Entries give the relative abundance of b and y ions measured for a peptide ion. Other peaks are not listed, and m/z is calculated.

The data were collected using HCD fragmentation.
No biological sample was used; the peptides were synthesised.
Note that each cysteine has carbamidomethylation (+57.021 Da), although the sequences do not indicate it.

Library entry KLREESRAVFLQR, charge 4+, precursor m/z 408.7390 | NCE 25
175.119=34 [y1]
208.634=8 [y3(2+)]
264.169=3 [b4(2+)]
282.169=15 [y4(2+)]
303.178=130 [y2]
357.209=10 [b9(3+)]
406.231=28 [b10(3+)]
416.262=102 [y3]
443.926=9 [b11(3+)]
464.257=88 [y11(3+)]
488.788=46 [y8(2+)]
501.951=999 [y12(3+)]
535.309=21 [b9(2+)]
553.309=13 [y9(2+)]
563.330=23 [y4]
608.844=41 [b10(2+)]
617.831=10 [y10(2+)]
665.385=18 [b11(2+)]

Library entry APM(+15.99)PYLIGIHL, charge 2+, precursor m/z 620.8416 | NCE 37
132.102=43 [y1]
169.097=128 [b2]
269.161=999 [y2]
316.133=114 [b3]
382.245=86 [y3]
439.266=407 [y4]
463.279=55 [y8(2+)]
552.350=265 [y5]
585.323=109 [y10(2+)]
665.434=256 [y6]
828.498=140 [y7]
925.551=631 [y8]
1072.586=56 [y9]

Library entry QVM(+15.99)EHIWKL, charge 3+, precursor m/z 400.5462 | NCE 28
132.102=833 [y1]
260.197=872 [y2]
280.184=146 [y4(2+)]
348.713=314 [y5(2+)]
413.235=232 [y6(2+)]
470.721=86 [b7(2+)]
486.752=999 [y7(2+)]
534.768=550 [b8(2+)]
536.286=141 [y8(2+)]
559.360=347 [y4]
696.419=156 [y5]
972.497=69 [y7]

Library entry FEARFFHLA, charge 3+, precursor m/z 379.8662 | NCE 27
203.139=379 [y2]
277.118=95 [b2]
340.198=72 [y3]
395.722=98 [y6(2+)]
431.240=659 [y7(2+)]
468.230=126 [b7(2+)]
487.266=125 [y4]
495.761=999 [y8(2+)]
651.325=357 [b5]
798.393=285 [b6]

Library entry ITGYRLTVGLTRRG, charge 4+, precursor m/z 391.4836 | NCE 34
215.139=56 [b2]
232.140=20 [y2]
272.160=17 [b3]
330.201=24 [y6(2+)]
376.904=14 [y10(3+)]
379.735=36 [y7(2+)]
430.259=93 [y8(2+)]
431.258=82 [y11(3+)]
444.598=27 [b12(3+)]
450.265=527 [y12(3+)]
483.948=999 [y13(3+)]
486.801=174 [y9(2+)]
591.325=39 [b5]
659.395=17 [y6]
666.393=188 [b12(2+)]

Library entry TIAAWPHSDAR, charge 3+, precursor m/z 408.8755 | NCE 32
175.119=80 [y1]
215.139=158 [b2]
246.156=645 [y2]
286.176=13 [b3]
293.141=377 [y5(2+)]
341.667=579 [y6(2+)]
361.183=24 [y3]
434.707=73 [y7(2+)]
448.215=209 [y4]
470.225=18 [y8(2+)]
505.744=46 [y9(2+)]
585.274=224 [y5]
682.327=999 [y6]
868.406=46 [y7]
939.443=11 [y8]

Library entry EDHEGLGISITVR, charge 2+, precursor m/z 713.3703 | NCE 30
175.119=213 [y1]
274.187=36 [y2]
375.235=68 [y3]
382.136=391 [b3]
488.319=43 [y4]
511.178=305 [b4]
568.200=80 [b5]
575.351=335 [y5]
591.336=751 [y11(2+)]
648.849=125 [y12(2+)]
681.284=274 [b6]
738.305=39 [b7]
745.457=793 [y7]
851.389=55 [b8]
858.541=209 [y8]
915.562=999 [y9]
1044.605=567 [y10]

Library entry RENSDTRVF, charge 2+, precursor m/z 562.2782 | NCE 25
166.086=16 [y1]
265.155=20 [y2]
286.151=11 [b2]
430.204=101 [b7(2+)]
479.739=87 [b8(2+)]
522.303=961 [y4]
602.253=999 [b5]
967.448=18 [y8]

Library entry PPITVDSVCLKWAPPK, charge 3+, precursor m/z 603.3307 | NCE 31
147.113=74 [y1]
195.113=50 [b2]
244.166=423 [y2]
308.197=79 [b3]
341.218=999 [y3]
363.719=25 [y6(2+)]
409.245=25 [b4]
412.255=136 [y4]
420.261=14 [y7(2+)]
500.276=115 [y8(2+)]
508.313=57 [b5]
549.810=42 [y9(2+)]
593.326=123 [y10(2+)]
598.335=225 [y5]
623.340=214 [b6]
650.840=101 [y11(2+)]
698.868=171 [b12(2+)]
700.374=112 [y12(2+)]
710.372=185 [b7]
726.430=200 [y6]
734.387=636 [b13(2+)]
750.898=452 [y13(2+)]
782.913=118 [b14(2+)]
807.440=144 [y14(2+)]
809.440=248 [b8]
839.514=133 [y7]
855.966=307 [y15(2+)]
969.471=140 [b9]
999.544=189 [y8]
1082.555=157 [b10]
1185.645=48 [y10]
1210.650=19 [b11]
1300.672=62 [y11]
1467.766=24 [b13]